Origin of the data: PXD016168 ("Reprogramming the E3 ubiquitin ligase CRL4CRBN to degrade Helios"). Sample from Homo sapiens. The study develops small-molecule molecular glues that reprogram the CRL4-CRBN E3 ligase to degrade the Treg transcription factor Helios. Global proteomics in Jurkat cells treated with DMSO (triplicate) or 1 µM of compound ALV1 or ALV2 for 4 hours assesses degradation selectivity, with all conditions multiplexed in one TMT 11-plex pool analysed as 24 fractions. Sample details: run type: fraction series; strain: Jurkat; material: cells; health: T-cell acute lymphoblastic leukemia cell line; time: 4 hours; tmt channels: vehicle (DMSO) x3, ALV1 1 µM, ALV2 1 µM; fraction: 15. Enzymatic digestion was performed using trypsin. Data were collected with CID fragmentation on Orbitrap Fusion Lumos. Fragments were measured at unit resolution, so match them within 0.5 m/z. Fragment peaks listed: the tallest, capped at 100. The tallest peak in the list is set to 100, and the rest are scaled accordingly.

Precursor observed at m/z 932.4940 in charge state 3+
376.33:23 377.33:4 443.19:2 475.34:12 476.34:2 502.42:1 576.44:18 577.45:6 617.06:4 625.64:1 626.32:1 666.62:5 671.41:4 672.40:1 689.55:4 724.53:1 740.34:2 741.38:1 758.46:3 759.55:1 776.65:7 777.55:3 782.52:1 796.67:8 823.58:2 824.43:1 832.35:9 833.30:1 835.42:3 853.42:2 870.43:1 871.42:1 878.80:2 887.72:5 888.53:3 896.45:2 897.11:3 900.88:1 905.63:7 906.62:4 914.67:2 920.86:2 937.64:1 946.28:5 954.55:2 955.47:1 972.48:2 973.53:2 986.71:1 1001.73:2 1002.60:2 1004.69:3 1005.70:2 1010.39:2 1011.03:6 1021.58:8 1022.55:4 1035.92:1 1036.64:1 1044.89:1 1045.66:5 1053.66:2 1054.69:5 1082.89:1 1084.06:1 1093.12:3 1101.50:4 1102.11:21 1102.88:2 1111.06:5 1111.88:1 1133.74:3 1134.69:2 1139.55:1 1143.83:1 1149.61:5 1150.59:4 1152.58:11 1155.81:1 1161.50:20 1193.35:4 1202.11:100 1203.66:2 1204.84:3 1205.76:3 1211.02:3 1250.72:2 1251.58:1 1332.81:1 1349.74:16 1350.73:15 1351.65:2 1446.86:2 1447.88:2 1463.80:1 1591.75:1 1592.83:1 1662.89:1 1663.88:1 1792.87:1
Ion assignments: [(376.33, "y1 +K[TMT6plex]"), (475.34, "y2 +V"), (576.44, "y3 +T"), (689.55, "y4 +L"), (776.65, "y5 +S"), (905.63, "y6 +E"), (1004.69, "y7 +V"), (1133.74, "y8 +E"), (1204.84, "y9 +A"), (1446.86, "y11 +NQ"), (835.42, "b7"), (1021.58, "b9 +SV"), (1149.61, "b10 +Q"), (1349.74, "b12 +TV"), (1463.80, "b13 +N"), (796.67, "b14^2+ +Q"), (1662.89, "b15 +A"), (832.35, "b15^2+"), (896.45, "b16^2+ +E"), (1161.50, "b21^2+"), (758.46, "y5-18"), (377.33, "y1 isotope"), (476.34, "y2 isotope"), (577.45, "y3 isotope"), (759.55, "y5-18 isotope"), (777.55, "y5 isotope"), (906.62, "y6 isotope"), (1005.70, "y7 isotope"), (1022.55, "b9 isotope"), (1134.69, "y8 isotope"), (1150.59, "b10 isotope"), (1205.76, "y9 isotope"), (1350.73, "b12 isotope"), (1447.88, "y11 isotope"), (1663.88, "b15 isotope")]
Shortlist:
- [TMT6plex]-SSGASSESVQTVNQAEVESLTVK[TMT6plex] - 0.99
Modifications: a TMT 6/10/11-plex tag on the N-terminus and a TMT 6/10/11-plex tag on K23 | Molecular formula: C111[13C]8H201N29[15N]2O45 | Calculated monoisotopic mass: 2794.4602 Da | Error: -0.0 ppm | Intensity explained: 44% | Bond coverage: 14 of 22 | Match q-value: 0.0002 | Protein: Oxidation resistance protein 1 (OXR1, Q8N573) | Position in protein: 363-385 | Organism: Homo sapiens | Observed mass: 2794.460 Da